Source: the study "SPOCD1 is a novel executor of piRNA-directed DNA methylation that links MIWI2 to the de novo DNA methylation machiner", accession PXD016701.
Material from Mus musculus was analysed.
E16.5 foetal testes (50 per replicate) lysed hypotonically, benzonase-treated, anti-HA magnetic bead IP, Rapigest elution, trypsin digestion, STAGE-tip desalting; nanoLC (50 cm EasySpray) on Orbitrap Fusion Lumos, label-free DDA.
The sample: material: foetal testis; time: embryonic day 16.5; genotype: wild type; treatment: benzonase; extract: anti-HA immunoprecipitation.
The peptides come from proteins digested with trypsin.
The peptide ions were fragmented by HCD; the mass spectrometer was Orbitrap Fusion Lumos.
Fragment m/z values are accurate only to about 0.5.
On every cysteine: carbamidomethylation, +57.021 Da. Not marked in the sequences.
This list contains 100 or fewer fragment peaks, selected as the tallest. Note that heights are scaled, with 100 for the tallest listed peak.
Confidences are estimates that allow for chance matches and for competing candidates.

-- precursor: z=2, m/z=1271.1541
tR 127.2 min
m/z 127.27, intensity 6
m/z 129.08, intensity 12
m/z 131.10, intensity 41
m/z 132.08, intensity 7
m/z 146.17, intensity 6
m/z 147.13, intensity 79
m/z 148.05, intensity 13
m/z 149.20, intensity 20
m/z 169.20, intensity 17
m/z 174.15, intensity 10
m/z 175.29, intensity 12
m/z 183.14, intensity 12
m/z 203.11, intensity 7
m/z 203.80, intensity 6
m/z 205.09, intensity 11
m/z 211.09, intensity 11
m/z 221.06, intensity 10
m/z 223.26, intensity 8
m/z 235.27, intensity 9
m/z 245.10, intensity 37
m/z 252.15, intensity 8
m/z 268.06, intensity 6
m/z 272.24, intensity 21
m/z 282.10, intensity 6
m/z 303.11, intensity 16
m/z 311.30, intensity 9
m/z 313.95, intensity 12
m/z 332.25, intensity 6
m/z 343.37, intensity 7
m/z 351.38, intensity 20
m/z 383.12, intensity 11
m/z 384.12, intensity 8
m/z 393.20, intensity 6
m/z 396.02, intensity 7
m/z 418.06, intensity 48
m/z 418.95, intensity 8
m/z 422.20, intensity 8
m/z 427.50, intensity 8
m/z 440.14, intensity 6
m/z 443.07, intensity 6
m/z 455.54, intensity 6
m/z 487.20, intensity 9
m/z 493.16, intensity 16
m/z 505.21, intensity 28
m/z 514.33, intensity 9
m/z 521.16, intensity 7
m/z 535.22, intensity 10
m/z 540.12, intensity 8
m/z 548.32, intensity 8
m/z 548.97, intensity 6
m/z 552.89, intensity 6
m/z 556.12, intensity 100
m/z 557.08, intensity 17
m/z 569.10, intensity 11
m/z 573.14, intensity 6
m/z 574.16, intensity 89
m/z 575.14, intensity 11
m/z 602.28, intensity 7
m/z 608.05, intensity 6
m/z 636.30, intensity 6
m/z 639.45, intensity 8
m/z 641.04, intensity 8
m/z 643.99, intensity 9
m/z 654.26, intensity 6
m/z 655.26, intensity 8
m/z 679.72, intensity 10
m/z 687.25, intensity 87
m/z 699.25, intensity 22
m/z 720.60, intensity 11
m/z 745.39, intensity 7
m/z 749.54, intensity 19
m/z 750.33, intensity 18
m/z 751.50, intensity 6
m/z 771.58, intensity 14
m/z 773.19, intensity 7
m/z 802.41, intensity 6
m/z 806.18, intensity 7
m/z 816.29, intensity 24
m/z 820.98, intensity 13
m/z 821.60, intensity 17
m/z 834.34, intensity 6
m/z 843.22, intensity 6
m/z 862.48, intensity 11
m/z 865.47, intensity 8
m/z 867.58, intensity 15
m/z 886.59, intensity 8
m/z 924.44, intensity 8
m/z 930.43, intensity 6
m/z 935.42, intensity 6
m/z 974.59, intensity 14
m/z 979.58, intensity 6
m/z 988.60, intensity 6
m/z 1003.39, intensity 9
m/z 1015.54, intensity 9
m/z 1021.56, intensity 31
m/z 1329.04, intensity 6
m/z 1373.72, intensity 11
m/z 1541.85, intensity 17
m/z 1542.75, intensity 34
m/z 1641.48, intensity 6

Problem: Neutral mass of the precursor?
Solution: First m/z − 1.00728, then × 2: 2540.294 Da.

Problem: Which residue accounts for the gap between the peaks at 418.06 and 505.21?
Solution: Peak-to-peak difference 87.15; matches serine (S), residue mass 87.03.

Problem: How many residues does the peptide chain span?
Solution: Residue count: 26.

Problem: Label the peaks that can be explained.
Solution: 146.17: a(1), 174.15: b(1), 272.24: y(2), 303.11: b(2), 343.37: y(3), 418.06: b(3), 418.95: b(3) 13C, 487.20: b(4)-H2O, 505.21: b(4), 574.16: b(5)-H2O, 575.14: b(5)-H2O 13C, 602.28: y(6), 687.25: b(6)-H2O, 699.25: y(7), 771.58: y(17)++, 802.41: b(7), 820.98: y(18)++, 867.58: y(9), 924.44: y(10), 1021.56: y(11), 1373.72: y(15), 1541.85: y(17)

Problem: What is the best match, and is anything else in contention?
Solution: [Acetyl]-MEDSSLPVVPAPIAAPGPAPSATAPR, 99%

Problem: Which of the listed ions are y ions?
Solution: y2, y3, y6, y7, y9, y10, y11, y15, y17 and y18.

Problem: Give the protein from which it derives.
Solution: Flt3-interacting zinc finger protein 1 (Fiz1, Q9WTJ4), residues 1 to 26.

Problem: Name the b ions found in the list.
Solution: b1, b2, b3, b4 and b7.

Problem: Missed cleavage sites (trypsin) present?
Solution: There are none.